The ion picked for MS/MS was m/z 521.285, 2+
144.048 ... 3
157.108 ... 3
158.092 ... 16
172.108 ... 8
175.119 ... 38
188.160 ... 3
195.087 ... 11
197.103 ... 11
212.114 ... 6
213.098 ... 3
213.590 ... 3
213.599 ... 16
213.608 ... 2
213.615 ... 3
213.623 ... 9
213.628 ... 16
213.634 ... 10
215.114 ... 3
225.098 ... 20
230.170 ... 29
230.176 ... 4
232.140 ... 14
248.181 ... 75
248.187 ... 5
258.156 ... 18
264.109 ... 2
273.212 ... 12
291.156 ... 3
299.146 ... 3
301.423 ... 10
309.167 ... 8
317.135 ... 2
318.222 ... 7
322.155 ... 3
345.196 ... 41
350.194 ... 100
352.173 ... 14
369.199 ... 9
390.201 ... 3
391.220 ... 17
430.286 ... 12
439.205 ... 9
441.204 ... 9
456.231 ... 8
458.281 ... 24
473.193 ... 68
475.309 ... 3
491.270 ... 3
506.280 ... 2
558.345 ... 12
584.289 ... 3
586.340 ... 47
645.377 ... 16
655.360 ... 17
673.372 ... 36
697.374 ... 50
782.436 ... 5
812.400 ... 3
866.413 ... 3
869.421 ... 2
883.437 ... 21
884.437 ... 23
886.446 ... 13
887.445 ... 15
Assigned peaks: y1-H2O at 157.108; y1-NH3 at 158.092; y1 at 175.119; y2-NH3 at 215.114; cleaved tag at 230.170; y2 at 232.140; b1 at 345.196; y3-NH3 at 352.173; y3 at 369.199; a2 at 430.286; y4-NH3 at 439.205; y4 at 456.231; b2 at 458.281; a3 at 558.345; y5 at 584.289; b3 at 586.340; a4 at 645.377; b4-H2O at 655.360; b4 at 673.372; y6 at 697.374
Candidate: (+229.16)-DLQSHGR [near certain, 99%]
Mods: a TMT 6/10/11-plex tag on the N-terminus; Matched intensity: 42%; Backbone bonds with an ion: 6 of 6; Observed mass: 1040.555 Da; Order not shown by the fragments: none

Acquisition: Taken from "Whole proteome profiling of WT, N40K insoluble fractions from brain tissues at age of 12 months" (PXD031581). The sample material stems from Mus musculus. Sample conditions: run type: fraction series; material: hippocampus; time: 12 months of age; extract: RIPA-insoluble fraction (8 M urea, 2% SDS); tmt mix: wild type and N40K transgenic; fraction: 29. The digesting enzyme was trypsin. MS/MS on Q Exactive HF, fragmentation by HCD.